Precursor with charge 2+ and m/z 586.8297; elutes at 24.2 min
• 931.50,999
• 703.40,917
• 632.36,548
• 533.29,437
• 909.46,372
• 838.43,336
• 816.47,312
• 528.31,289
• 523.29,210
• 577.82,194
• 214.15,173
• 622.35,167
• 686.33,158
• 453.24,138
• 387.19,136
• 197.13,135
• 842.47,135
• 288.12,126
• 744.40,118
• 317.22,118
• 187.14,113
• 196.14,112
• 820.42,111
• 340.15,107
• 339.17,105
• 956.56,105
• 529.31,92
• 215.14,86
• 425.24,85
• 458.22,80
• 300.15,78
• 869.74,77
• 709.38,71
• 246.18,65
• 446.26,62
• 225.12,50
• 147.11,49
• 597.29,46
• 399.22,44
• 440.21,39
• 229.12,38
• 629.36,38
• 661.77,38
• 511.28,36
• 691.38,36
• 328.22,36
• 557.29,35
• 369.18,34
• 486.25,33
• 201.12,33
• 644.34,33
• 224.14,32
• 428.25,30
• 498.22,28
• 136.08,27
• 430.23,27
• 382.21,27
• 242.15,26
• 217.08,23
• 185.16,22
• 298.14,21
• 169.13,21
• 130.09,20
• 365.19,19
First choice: QIDLAVSEAVK [0.99]
Elemental formula: C51H89N13O18
Theoretical neutral mass: 1171.6449 Da
Mass error: -0.0 ppm
Explained intensity: 72%
Cleavages seen: 9 of 10
Protein match: pyruvate decarboxylase (PPAR00522_LOCUS19080, A0A7S0VED7)
Location: 149-159
Precursor neutral mass: 1171.645 Da
Ion assignments: {"130.09": "y1-NH3", "147.11": "y1", "201.12": "int ID-CO", "214.15": "a2", "217.08": "int SE", "224.14": "b2-H2O", "225.12": "b2-NH3", "229.12": "int ID", "242.15": "b2", "246.18": "y2", "288.12": "int SEA", "300.15": "int DLA", "317.22": "y3", "339.17": "b3-H2O", "340.15": "b3-NH3", "387.19": "int AVSE", "399.22": "int DLAV", "428.25": "y4-H2O", "446.26": "y4", "453.24": "b4-NH3", "523.29": "b5-H2O", "533.29": "y5", "577.82": "precursor-H2O²⁺", "622.35": "b6-H2O", "632.36": "y6", "703.40": "y7", "709.38": "b7-H2O", "816.47": "y8", "838.43": "b8-H2O", "909.46": "b9-H2O", "931.50": "y9"}

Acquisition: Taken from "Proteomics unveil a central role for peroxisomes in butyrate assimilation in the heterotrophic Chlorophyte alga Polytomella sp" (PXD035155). Sample source (organism): Polytomella sp. SAG 198.80. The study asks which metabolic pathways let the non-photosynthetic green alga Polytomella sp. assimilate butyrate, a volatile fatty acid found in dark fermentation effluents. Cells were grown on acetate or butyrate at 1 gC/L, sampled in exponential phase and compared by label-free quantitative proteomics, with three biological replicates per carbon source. Sample details: strain: SAG 198.80; material: cells; medium: HBP medium with butyrate (1 gC/L); time: exponential growth phase. The protein sample was treated with trypsin for digestion. What were the spectra measured on? Q Exactive HF.